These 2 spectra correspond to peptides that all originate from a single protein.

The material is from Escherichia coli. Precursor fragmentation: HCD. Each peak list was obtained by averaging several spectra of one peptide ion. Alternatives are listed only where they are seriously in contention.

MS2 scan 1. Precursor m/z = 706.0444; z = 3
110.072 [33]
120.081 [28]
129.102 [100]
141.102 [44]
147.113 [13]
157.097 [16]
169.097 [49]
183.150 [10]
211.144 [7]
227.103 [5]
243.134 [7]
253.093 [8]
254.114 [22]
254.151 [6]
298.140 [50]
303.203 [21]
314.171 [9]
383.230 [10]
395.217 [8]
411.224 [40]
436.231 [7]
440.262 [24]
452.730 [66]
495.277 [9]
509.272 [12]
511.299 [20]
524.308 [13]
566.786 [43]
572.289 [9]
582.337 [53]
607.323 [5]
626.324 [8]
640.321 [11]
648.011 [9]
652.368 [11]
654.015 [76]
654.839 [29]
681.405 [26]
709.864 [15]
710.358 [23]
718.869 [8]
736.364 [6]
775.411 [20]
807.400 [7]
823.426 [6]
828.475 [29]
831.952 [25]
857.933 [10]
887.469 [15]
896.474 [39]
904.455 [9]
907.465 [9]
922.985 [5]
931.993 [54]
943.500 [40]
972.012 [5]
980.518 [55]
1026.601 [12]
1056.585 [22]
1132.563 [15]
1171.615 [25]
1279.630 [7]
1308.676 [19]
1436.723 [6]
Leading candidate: [Carbamyl]-IPAELIQHDIDFVAAHGVK
Match confidence: firm, 99%
What each peak is: 110.072 -> immonium H, 120.081 -> immonium F, 129.102 -> a1, 141.102 -> int(PA-28), 147.113 -> y1, 157.097 -> b1, 169.097 -> int(PA), 243.134 -> int(EL), 253.093 -> int(HD), 254.151 -> b2, 298.140 -> int(PAE), 303.203 -> y3, 314.171 -> int(AEL), 411.224 -> int(PAEL), 440.262 -> y4, 511.299 -> y5, 524.308 -> int(PAELI), 582.337 -> y6, 652.368 -> int(PAELIQ), 654.015 -> y18(3+), 654.839 -> y12(2+), 681.405 -> y7, 710.358 -> y13-17(2+), 718.869 -> y13(2+), 775.411 -> y14(2+), 828.475 -> y8, 831.952 -> y15(2+), 887.469 -> y16-18(2+), 896.474 -> y16(2+), 907.465 -> b16(2+), 922.985 -> y17-18(2+), 931.993 -> y17(2+), 943.500 -> y9, 972.012 -> y18-17(2+), 980.518 -> y18(2+), 1056.585 -> y10, 1171.615 -> y11, 1308.676 -> y12, 1436.723 -> y13

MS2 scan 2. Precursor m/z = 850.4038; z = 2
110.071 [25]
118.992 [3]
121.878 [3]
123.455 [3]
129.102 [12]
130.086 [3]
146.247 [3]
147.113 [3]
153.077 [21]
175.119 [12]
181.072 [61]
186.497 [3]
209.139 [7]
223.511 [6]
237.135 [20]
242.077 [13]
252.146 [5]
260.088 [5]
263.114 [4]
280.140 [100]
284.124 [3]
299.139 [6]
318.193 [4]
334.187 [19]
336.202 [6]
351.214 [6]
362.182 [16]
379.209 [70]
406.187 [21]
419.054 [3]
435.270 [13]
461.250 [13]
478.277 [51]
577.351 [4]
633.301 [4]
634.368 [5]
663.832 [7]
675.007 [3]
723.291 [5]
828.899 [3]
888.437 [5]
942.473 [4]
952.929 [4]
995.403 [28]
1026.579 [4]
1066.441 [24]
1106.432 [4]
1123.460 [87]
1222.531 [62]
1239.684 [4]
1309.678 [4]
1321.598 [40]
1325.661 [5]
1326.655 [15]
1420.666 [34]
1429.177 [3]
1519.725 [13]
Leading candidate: [Carbamyl]-HVVVVGAGNTAMDC[Carbamidomethyl]AR
Match confidence: firm, 99%
What each peak is: 110.071 -> immonium H, 153.077 -> a1, 175.119 -> y1, 181.072 -> b1, 252.146 -> a2, 280.140 -> b2, 351.214 -> a3, 379.209 -> b3, 406.187 -> y3, 478.277 -> b4, 577.351 -> b5, 634.368 -> b6, 723.291 -> y6, 995.403 -> y9, 1066.441 -> y10, 1106.432 -> y11-17, 1123.460 -> y11, 1222.531 -> y12, 1321.598 -> y13, 1420.666 -> y14, 1519.725 -> y15

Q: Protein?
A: Putative oxidoreductase YgfK (ygfK, Q46811).

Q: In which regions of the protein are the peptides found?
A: IPAELIQHDIDFVAAHGVK (598-616), HVVVVGAGNTAMDCAR (680-695).

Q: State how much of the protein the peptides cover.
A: 35 of the 1032 residues, or 3%.